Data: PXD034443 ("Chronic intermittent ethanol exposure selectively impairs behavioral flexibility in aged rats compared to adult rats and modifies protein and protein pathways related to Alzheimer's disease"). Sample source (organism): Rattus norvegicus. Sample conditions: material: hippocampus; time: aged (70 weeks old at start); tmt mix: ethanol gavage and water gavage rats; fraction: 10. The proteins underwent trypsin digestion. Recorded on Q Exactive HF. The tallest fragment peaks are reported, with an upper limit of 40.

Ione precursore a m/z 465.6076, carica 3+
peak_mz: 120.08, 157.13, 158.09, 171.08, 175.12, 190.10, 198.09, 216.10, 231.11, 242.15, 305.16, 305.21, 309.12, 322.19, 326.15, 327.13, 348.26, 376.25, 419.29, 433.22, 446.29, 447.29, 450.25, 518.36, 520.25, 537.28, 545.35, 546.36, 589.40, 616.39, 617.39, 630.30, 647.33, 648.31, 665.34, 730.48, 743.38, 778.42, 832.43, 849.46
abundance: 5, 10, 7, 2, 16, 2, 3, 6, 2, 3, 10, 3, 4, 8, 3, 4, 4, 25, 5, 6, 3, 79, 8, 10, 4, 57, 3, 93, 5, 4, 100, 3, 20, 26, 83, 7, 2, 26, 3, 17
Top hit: (tmtpro)-AAVAIQSQFR
Confidence: 99%
Modifications: a TMTpro tag on the N-terminus | Elemental formula: C56[13C]7H104N16[15N]2O17 | Calculated monoisotopic mass: 1393.8002 Da | Matched intensity: 94% | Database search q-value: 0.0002 | Measured neutral mass: 1393.801 Da | Residues whose order the peaks leave open: none
Fragment matches: 617.39 -> b4 | 546.36 -> b3 | 665.34 -> y5 | 447.29 -> b2 | 537.28 -> y4 | 778.42 -> y6 | 648.31 -> y5-NH3 | 376.25 -> b1 | 647.33 -> y5-H2O | 849.46 -> y7 | 175.12 -> y1 | 518.36 -> a3 | 305.16 -> y2-NH3 | 322.19 -> y2 | 450.25 -> y3 | 730.48 -> b5 | 158.09 -> y1-NH3 | 216.10 -> internal QS | 433.22 -> y3-NH3 | 419.29 -> a2 | 589.40 -> a4 | 120.08 -> immonium F | 520.25 -> y4-NH3 | 348.26 -> a1 | 242.15 -> internal IQ | 305.21 -> cleaved tag | 832.43 -> y7-NH3 | 198.09 -> internal QS-H2O